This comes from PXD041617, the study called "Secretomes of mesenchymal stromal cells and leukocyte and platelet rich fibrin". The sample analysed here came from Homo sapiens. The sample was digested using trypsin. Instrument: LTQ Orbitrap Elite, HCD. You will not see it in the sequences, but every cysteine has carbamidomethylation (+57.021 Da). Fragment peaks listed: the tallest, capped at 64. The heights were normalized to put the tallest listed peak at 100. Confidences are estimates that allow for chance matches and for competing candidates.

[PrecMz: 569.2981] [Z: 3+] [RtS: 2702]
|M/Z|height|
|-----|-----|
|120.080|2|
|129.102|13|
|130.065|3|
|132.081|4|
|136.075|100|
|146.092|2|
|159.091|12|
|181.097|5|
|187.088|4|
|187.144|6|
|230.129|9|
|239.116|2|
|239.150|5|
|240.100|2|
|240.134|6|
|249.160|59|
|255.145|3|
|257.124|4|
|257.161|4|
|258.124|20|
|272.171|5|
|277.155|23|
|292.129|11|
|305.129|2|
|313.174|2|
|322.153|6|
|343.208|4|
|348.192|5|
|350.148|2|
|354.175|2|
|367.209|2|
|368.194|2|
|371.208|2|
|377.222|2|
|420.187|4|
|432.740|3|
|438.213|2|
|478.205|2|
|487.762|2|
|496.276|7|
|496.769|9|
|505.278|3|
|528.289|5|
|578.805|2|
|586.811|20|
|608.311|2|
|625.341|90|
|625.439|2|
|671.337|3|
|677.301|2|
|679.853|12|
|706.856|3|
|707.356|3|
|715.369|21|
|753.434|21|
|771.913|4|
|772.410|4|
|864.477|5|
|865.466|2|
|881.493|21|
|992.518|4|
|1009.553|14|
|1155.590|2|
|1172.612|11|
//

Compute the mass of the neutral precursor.
The expression (m/z − 1.00728) × 3 evaluates to 1704.872 Da.

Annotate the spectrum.
136.075 is immonium Y, 159.091 is immonium W, 230.129 is int(AW-CO), 249.160 is a2, 255.145 is y2-NH3, 257.124 is int(QQ), 257.161 is int(QK), 258.124 is int(AW), 272.171 is y2, 277.155 is b2, 292.129 is int(YQ), 313.174 is y6^2+, 322.153 is int(WY-CO), 343.208 is y3, 348.192 is b3, 350.148 is int(WY), 354.175 is int(PGQA), 371.208 is int(LAW), 377.222 is y7^2+, 420.187 is int(YQQ), 432.740 is y8-NH3^2+, 478.205 is int(WYQ), 496.769 is y9-NH3^2+, 505.278 is y9^2+, 528.289 is y5, 586.811 is y10^2+, 608.311 is y6-NH3, 625.341 is y6, 671.337 is y11-NH3^2+, 679.853 is y11^2+, 706.856 is y12-NH3^2+, 707.356 is y12-NH3^2+ iso1, 715.369 is y12^2+, 753.434 is y7, 771.913 is y13^2+, 772.410 is y13^2+ iso1, 881.493 is y8, 992.518 is y9-NH3, 1009.553 is y9, 1155.590 is y10-NH3, 1172.612 is y10

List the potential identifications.
YLAWYQQKPGQAPR (0.99)

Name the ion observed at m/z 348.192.
m/z 348.192: b3, the first 3 residues (YLA), charge 1+.